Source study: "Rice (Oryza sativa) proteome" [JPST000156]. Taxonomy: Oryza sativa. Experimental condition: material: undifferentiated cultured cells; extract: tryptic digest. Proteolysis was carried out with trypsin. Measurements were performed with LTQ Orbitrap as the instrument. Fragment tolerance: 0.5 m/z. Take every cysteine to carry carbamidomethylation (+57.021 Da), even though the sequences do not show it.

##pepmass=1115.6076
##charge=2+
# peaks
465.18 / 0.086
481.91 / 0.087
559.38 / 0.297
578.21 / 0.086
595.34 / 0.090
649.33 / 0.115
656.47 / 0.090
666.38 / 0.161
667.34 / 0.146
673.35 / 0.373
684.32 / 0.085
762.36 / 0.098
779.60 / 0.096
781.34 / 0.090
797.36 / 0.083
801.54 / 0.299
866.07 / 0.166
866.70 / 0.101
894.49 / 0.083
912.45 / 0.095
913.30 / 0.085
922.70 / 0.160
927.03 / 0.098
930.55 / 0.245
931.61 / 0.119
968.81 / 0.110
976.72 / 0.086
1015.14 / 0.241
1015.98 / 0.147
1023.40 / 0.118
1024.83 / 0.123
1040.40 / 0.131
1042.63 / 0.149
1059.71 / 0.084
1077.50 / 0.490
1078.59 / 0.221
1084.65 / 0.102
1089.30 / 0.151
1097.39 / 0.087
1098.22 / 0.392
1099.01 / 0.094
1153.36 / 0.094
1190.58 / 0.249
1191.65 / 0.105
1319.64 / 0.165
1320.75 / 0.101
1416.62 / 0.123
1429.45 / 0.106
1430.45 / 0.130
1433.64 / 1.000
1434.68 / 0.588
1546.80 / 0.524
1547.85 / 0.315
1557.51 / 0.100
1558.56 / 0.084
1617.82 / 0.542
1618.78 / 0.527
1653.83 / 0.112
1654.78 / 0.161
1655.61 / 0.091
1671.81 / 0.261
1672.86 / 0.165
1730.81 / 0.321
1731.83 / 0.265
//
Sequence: SNGQILAINEIFEKNPTTIK
Assignment confidence: 99%
Modifications: none | Mass error: +0.1 ppm | Explained intensity: 74% | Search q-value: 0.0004 | From protein: Large ribosomal subunit protein eL20 (RPL18A, Q943F3) | Observed mass: 2229.201 Da
Peak identities:
- y5, 559.38
- y6, 673.35
- y7, 801.54
- y8, 930.55
- y9, 1077.50
- y10, 1190.58
- y11, 1319.64
- y12, 1433.64
- y13, 1546.80
- y14, 1617.82
- y15, 1730.81
- y15^2+, 866.07
- y16^2+, 922.70
- y18^2+, 1015.14
- b7, 684.32
- b8, 797.36
- b10, 1040.40
- b15, 1671.81
- b19^2+, 1042.63
- y8-H2O, 912.45
- b6-H2O, 595.34
- b7-H2O, 666.38
- b9-NH3, 894.49
- b10-NH3, 1023.40
- b15-H2O, 1653.83
- b15-NH3, 1654.78
- y8 M+1, 931.61
- y9 M+1, 1078.59
- y10 M+1, 1191.65
- y11 M+1, 1320.75
- y12 M+1, 1434.68
- y13 M+1, 1547.85
- y14 M+1, 1618.78
- b15-NH3 M+1, 1655.61
- b15 M+1, 1672.86
- y15 M+1, 1731.83